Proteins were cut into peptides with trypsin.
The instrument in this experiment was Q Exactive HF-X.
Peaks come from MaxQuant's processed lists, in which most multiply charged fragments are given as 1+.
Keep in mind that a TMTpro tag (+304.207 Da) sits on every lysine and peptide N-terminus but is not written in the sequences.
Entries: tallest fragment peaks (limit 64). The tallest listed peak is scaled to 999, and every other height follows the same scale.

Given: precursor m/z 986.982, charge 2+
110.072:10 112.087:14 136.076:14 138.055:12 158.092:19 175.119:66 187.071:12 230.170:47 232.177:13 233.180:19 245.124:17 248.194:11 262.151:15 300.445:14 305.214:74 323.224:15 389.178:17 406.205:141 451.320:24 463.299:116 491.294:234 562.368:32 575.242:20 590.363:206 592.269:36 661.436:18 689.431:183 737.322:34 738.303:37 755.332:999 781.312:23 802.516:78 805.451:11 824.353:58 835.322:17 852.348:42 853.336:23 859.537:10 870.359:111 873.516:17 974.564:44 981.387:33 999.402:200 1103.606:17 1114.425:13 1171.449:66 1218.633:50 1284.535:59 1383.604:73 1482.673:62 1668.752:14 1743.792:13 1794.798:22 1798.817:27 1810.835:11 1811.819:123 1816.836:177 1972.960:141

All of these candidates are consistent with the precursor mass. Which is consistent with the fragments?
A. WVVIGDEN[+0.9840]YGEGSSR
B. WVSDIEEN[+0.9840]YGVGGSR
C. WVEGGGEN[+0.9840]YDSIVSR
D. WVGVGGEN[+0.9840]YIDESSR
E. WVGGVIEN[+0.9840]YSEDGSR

Choice A, WVVIGDEN[+0.9840]YGEGSSR. Series b and y, matched ions: 20 for A, 7 for B, 7 for C, 7 for D and 7 for E.

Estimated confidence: 99%
Ions assigned: [(112.087, "immonium R-NH3"), (136.076, "immonium Y"), (158.092, "y1-NH3"), (175.119, "y1"), (187.071, "int(GE)"), (245.124, "y2-NH3"), (262.151, "y2"), (305.214, "whole tag"), (389.178, "y4-NH3"), (406.205, "y4"), (463.299, "a1"), (491.294, "b1"), (562.368, "a2"), (575.242, "y6-NH3"), (590.363, "b2"), (592.269, "y6"), (661.436, "a3"), (689.431, "b3"), (737.322, "y7-H2O"), (738.303, "y7-NH3"), (755.332, "y7"), (802.516, "b4"), (852.348, "y8-H2O"), (853.336, "y8-NH3"), (859.537, "b5"), (870.359, "y8"), (974.564, "b6"), (981.387, "y9-H2O"), (999.402, "y9"), (1103.606, "b7"), (1114.425, "y10"), (1171.449, "y11"), (1218.633, "b8"), (1284.535, "y12"), (1383.604, "y13"), (1482.673, "y14"), (1972.960, "prec")]